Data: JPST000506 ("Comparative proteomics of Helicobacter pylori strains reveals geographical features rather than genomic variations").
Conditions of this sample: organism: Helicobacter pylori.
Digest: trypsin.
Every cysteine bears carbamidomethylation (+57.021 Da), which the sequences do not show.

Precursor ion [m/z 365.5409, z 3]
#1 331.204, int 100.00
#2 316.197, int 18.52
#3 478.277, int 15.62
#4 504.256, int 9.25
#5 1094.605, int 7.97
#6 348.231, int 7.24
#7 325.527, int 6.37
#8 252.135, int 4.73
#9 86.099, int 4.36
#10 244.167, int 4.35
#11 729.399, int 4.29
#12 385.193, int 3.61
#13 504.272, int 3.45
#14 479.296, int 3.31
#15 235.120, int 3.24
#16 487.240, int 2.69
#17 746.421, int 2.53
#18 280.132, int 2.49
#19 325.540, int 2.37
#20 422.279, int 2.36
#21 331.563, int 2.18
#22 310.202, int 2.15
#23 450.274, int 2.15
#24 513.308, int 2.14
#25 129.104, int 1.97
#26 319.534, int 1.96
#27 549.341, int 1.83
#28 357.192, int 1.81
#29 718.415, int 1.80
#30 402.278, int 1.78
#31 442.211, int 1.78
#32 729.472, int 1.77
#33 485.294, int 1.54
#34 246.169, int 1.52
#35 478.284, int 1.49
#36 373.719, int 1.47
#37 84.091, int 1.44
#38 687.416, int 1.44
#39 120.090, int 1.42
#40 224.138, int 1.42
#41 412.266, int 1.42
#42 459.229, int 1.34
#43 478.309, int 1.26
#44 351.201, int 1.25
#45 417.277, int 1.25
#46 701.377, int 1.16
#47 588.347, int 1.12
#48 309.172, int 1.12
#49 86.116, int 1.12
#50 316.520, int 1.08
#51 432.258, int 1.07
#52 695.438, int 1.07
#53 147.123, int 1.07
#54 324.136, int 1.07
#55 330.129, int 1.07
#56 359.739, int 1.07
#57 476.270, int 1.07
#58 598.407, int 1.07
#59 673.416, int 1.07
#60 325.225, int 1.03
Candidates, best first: no confident match
Neutral mass: 1093.601 Da